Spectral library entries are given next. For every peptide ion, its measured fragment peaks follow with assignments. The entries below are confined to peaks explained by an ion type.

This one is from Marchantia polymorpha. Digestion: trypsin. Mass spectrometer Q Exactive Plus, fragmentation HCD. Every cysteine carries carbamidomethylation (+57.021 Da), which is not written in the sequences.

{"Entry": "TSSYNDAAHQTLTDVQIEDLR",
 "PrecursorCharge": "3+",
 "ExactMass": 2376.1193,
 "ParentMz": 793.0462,
 "peaks": {"110.071": [296, "Imm-H"], "136.075": [739, "Imm-Y"], "143.081": [215, "internal AA"], "161.092": [864, "a2"], "171.076": [216, "b2-H2O"], "175.119": [438, "y1"], "189.087": [763, "b2"], "258.108": [348, "b3-H2O"], "288.202": [999, "y2"], "378.209": [168, "y6-H2O++"], "403.229": [170, "y3"], "532.271": [321, "y4"], "645.358": [529, "y5"], "756.385": [170, "y6-NH3"], "773.415": [741, "y6"], "775.405": [136, "y13-H2O++"], "855.447": [134, "y15++"], "872.481": [364, "y7"], "961.466": [135, "y17-NH3++"], "969.976": [332, "y17++"], "987.501": [379, "y8"], "1042.503": [139, "y18-H2O++"], "1051.503": [296, "y18++"], "1086.511": [130, "y19-NH3++"], "1088.555": [572, "y9"], "1095.028": [708, "y19++"], "1138.535": [199, "y20++"], "1201.634": [209, "y10"], "1302.665": [205, "y11"]}}
Confidence in the match: 99%

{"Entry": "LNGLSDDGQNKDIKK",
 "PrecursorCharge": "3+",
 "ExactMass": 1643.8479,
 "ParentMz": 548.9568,
 "peaks": {"129.102": [999, "y1-H2O"], "130.086": [272, "y1-NH3"], "143.118": [202, "internal GL-CO"], "147.113": [565, "y1"], "171.112": [122, "internal GL"], "172.071": [167, "internal NG"], "200.140": [145, "a2"], "211.107": [296, "b2-NH3"], "228.134": [379, "b2"], "242.186": [85, "internal IK"], "275.208": [202, "y2"], "285.156": [289, "b3"], "318.094": [66, "internal SDD"], "388.291": [245, "y3"], "465.773": [161, "y8++"], "503.313": [69, "y4"], "523.284": [266, "y9++"], "580.796": [164, "y10++"], "615.305": [100, "y11-H2O++"], "624.314": [962, "y11++"], "680.858": [152, "y12++"], "700.363": [97, "y13-H2O++"], "709.367": [810, "y13++"], "757.381": [76, "y14-H2O++"], "757.877": [304, "y14-NH3++"], "766.388": [557, "y14++"], "930.532": [162, "y8"], "1045.558": [111, "y9"], "1160.578": [69, "y10"], "1247.631": [166, "y11"]}}
Confidence in the match: 99%